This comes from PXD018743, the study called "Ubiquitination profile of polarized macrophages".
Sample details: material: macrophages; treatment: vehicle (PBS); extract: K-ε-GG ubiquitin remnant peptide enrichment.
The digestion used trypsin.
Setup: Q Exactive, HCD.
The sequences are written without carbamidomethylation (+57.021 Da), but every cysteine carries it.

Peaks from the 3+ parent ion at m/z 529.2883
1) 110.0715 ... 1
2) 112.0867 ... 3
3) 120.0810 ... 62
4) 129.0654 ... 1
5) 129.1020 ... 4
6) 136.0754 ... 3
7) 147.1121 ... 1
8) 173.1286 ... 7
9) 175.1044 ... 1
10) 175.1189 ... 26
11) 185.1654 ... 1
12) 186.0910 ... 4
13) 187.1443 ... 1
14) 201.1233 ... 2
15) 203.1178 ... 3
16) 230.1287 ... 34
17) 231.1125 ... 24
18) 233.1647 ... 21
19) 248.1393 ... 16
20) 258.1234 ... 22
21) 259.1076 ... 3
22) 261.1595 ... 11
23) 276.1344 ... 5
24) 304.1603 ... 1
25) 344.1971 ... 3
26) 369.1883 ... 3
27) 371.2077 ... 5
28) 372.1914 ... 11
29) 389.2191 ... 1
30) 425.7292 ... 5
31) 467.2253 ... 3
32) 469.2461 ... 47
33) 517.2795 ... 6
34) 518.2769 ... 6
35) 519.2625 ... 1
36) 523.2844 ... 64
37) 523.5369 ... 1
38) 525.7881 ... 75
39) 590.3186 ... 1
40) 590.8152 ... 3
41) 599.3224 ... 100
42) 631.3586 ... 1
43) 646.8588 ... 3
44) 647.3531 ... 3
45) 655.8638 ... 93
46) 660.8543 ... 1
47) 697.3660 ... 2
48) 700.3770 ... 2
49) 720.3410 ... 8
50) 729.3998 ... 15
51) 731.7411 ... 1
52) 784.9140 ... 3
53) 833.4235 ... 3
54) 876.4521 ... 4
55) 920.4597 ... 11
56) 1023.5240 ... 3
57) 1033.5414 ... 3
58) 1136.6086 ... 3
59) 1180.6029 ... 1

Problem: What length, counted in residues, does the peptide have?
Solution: Length: 12 residues.

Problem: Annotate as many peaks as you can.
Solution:
175.1189  y1 +R
304.1603  y2 +E
467.2253  y3 +Y
369.1883  y5 2+ +NR
425.7292  y6 2+ +I
469.2461  y7 2+ +S
525.7881  y8 2+ +L
599.3224  y9 2+ +F
655.8638  y10 2+ +L
729.3998  y11 2+ +F
276.1344  b2 +QF
389.2191  b3 +L
720.3410  y5-NH3
833.4235  y6-NH3
920.4597  y7-NH3
1033.5414  y8-NH3
517.2795  y8-NH3 2+
1180.6029  y9-NH3
590.3186  y9-H2O 2+
590.8152  y9-NH3 2+
646.8588  y10-H2O 2+
647.3531  y10-NH3 2+
258.1234  b2-H2O
259.1076  b2-NH3
371.2077  b3-H2O
372.1914  b3-NH3
518.2769  b4-H2O
519.2625  b4-NH3
631.3586  b5-H2O
697.3660  b11-H2O 2+
248.1393  a2
523.2844  p-H2O 3+
173.1286  int LS-CO
201.1233  int LS
233.1647  int FL-CO
261.1595  int FL
112.0867  imm(R-NH3)
120.0810  imm(F)
136.0754  imm(Y)

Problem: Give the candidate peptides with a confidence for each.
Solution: QFLFLSINRYER (near certain)

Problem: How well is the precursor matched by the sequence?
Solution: theoretical_mz=529.2877; error=+1.1 ppm.